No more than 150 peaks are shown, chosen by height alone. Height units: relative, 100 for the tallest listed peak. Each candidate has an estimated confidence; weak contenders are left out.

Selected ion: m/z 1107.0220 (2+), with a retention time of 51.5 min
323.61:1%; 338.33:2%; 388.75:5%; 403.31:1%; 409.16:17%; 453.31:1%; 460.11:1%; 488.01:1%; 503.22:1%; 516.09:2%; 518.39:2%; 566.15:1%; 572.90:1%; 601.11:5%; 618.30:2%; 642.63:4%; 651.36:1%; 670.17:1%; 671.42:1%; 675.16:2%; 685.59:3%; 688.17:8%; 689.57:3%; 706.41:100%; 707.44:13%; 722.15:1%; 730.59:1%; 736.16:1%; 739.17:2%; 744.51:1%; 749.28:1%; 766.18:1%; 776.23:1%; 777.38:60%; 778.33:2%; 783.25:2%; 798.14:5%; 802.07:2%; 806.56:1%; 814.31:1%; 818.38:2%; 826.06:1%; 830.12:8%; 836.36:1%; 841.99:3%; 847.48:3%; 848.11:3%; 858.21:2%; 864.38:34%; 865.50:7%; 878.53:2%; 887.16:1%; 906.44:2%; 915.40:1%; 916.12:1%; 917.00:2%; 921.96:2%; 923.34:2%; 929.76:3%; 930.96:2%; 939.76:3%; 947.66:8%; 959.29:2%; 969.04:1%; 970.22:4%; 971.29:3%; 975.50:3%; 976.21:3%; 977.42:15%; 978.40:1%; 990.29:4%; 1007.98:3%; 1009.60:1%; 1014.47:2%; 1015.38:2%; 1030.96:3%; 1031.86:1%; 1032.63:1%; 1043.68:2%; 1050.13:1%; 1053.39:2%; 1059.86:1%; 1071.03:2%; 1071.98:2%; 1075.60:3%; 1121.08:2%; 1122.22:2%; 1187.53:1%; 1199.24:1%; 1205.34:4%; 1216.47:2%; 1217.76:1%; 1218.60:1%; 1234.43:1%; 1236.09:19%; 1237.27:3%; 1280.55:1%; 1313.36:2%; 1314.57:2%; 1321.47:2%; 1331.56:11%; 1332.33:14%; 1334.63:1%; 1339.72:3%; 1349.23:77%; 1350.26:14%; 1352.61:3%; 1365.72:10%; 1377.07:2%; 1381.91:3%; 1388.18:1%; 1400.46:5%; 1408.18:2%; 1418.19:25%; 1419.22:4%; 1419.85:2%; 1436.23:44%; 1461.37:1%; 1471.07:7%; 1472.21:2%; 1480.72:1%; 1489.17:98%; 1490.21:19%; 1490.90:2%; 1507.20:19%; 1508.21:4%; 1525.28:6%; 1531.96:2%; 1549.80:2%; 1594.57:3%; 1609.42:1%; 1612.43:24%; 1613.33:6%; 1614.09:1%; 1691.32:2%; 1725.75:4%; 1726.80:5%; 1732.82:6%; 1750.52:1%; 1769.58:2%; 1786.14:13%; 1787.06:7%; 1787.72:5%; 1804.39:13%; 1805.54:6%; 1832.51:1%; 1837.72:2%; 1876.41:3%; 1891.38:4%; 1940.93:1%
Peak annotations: y3 (409.16) | y6 (706.41) | y7 (777.38) | y8 (864.38) | y9 (977.42) | y12 (1365.72) | y14 (1612.43) | y15 (1725.75) | b5 (601.11) | b7 (848.11) | b10 (1236.09) | b11 (1349.23) | b12 (1436.23) | b16 (1804.39) | y9-H2O (959.29) | y14-H2O (1594.57) | b7-H2O (830.12) | b8-H2O (990.29) | b11-H2O (1331.56) | y6 M+1 (707.44) | y7 M+1 (778.33) | y8 M+1 (865.50) | y9 M+1 (978.40) | b10 M+1 (1237.27) | b11 M+1 (1350.26) | y14 M+1 (1613.33) | y15 M+1 (1726.80) | b16 M+1 (1805.54)
Leading candidate: (+57.02)-TDDVISC(+57.02)C(+57.02)LDLSAPSISFR, 75% / another sequence or form, 25%
Neutral mass: 2212.029 Da

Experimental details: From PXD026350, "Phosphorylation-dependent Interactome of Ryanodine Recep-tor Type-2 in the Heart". The sample comes from Mus musculus. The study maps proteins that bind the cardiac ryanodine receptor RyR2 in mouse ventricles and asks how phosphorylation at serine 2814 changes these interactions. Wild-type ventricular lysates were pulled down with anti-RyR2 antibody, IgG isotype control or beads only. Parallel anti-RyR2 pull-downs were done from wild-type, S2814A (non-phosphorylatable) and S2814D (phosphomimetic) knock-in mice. Conditions of this sample: material: heart ventricle lysate. Enzyme used for proteolysis: trypsin. Note that the data were acquired on LTQ Orbitrap Discovery with CID fragmentation. The fragment scans are low resolution (about ±0.5 m/z).